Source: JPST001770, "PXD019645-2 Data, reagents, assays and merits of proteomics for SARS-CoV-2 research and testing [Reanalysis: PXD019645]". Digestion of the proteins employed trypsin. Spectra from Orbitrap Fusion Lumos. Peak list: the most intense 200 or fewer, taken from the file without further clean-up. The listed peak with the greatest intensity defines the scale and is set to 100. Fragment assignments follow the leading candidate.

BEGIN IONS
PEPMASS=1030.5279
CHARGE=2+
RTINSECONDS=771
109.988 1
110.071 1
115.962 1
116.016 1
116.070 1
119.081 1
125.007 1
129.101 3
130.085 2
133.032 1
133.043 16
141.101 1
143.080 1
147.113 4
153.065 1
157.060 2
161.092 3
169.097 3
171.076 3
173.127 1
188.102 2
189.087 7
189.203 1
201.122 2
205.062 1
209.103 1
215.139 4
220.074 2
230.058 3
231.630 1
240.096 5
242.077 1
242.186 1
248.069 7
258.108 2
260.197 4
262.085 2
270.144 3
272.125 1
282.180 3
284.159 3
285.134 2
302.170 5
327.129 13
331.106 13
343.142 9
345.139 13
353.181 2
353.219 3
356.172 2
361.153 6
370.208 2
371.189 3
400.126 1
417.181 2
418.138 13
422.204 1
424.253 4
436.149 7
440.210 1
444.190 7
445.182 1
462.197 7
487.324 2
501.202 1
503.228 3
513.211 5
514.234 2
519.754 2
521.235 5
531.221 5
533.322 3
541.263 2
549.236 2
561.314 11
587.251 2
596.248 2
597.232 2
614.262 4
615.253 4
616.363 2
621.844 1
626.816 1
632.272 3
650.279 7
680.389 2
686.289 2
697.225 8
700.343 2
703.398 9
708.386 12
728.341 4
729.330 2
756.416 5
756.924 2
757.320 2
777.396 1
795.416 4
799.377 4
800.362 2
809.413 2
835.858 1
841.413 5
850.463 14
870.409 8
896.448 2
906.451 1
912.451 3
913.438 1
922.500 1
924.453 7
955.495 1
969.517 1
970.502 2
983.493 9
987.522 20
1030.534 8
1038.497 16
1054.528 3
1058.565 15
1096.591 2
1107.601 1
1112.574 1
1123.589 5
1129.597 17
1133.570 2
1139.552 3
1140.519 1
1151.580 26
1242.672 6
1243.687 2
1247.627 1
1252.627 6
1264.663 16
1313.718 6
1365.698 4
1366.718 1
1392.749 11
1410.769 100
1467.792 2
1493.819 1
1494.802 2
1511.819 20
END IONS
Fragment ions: 110.07 = imm. H | 129.10 = y1-H2O | 130.09 = y1-NH3 | 133.04 = imm. C(cam) | 141.10 = internal-PA-CO | 143.08 = internal-AA | 147.11 = y1 | 161.09 = a2 | 169.10 = internal-PA | 171.08 = b2-H2O | 173.13 = internal-SL-CO | 189.09 = b2 | 201.12 = internal-SL | 209.10 = internal-AH | 215.14 = internal-LT | 220.07 = internal-C(cam)S-CO | 230.06 = internal-C(cam)S-H2O | 242.19 = y2-H2O | 248.07 = internal-C(cam)S | 260.20 = y2 | 262.09 = internal-TC(cam) | 270.14 = internal-TPA | 282.18 = internal-PAL | 284.16 = internal-SLT-H2O | 285.13 = internal-HF | 302.17 = internal-SLT | 331.11 = b3-H2O | 343.14 = internal-C(cam)SL-H2O | 353.22 = internal-PALA | 356.17 = internal-AHF | 361.15 = internal-C(cam)SL | 418.14 = b4-H2O | 424.25 = internal-PALAA | 436.15 = b4 | 487.32 = y4 | 521.24 = a5 | 531.22 = b5-H2O | 549.24 = b5 | 561.31 = internal-PALAAH | 616.36 = y5 | 621.84 = y11++ | 632.27 = b6-H2O | 650.28 = b6 | 703.40 = y6 | 729.33 = b7-H2O | 756.42 = y14++ | 756.92 = y14++ isotope | 800.36 = b8-H2O | 850.46 = y7 | 913.44 = b9-H2O | 969.52 = y8-H2O | 970.50 = y8-NH3 | 987.52 = y8 | 1058.57 = y9 | 1112.57 = y10-NH3 | 1129.60 = y10 | 1242.67 = y11 | 1313.72 = y12 | 1392.75 = y13-H2O | 1410.77 = y13 | 1493.82 = y14-H2O | 1494.80 = y14-NH3 | 1511.82 = y14
Putative peptide: STC(cam)SLTPALAAHFSENLIK
ID confidence: 99%
Precursor mass error: +0.2 ppm | Matched intensity: 59% | Cleavages seen: 15 of 18 | Precursor neutral mass: 2059.041 Da | Residues whose order the peaks leave open: S1-T2, C3-S4, N16-L17